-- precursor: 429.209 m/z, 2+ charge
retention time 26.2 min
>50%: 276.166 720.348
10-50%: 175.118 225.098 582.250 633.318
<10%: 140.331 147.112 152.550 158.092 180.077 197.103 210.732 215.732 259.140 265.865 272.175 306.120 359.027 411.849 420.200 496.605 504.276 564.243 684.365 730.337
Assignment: HSEIDTR
Confidence: 99%
Elemental formula: C34H56N12O14
Share of listed intensity explained: 83%
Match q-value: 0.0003
Precursor neutral mass: 856.403 Da
Residues whose order the peaks leave open: I4-D5
Fragment assignments: 158.092 [y1-NH3]; 175.118 [y1]; 197.103 [a2]; 225.098 [b2]; 259.140 [y2-NH3]; 276.166 [y2]; 420.200 [p-H2O^2+]; 504.276 [y4]; 564.243 [b5-H2O]; 582.250 [b5]; 633.318 [y5]; 720.348 [y6]

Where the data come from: The biological material was derived from Arabidopsis thaliana. The proteins were cleaved with trypsin.